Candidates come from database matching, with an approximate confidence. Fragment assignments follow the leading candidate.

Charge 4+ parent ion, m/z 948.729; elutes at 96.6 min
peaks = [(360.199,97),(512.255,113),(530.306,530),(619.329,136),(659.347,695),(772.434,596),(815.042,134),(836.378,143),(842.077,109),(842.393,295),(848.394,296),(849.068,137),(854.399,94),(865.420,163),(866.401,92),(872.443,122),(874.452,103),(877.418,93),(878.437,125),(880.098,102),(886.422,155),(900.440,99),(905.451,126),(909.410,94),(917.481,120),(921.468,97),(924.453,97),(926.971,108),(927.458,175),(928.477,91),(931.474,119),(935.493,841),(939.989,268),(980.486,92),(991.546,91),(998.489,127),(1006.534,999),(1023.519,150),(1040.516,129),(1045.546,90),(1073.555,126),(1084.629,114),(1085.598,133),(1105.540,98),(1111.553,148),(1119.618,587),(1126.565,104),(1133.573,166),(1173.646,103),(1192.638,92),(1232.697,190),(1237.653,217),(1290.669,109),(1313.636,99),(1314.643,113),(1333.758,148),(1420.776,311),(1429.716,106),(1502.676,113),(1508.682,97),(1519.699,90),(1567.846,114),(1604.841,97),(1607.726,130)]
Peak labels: y9 at 1006.534; y8 at 935.493; y6 at 659.347; y7 at 772.434; y10 at 1119.618; y5 at 530.306; y13 at 1420.776; y11 at 1232.697; b14-NH3²⁺ at 865.420; y18²⁺ at 1023.519; y12 at 1333.758; y16²⁺ at 917.481; y14 at 1567.846; b12-NH3 at 1502.676; b4-NH3 at 512.255; y3 at 360.199; b12 at 1519.699
Best match: QTWLLLHM(+15.99)YDSDKVPDEHFSTLLAYLEGLQGR
Confidence: high
Molecular formula: C172H259N43O52S
Explained intensity: 49%
Bonds covered: 14 of 31
Organism: Homo sapiens
Neutral mass: 3790.887 Da
Order not shown by the fragments: Q1-D12, K13-V14, P15-D16, E17-H18, G28-L29, Q30-R32

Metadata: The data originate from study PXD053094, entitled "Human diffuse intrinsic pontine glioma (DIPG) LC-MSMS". Biological source: Homo sapiens. Recorded for this sample: material: anti-Flag immunoprecipitate from whole-cell lysate; extract: Flag affinity pull-down, SDS-PAGE gel bands. Digestion enzyme: trypsin. Fragmentation was carried out by HCD, with Q Exactive HF as the instrument.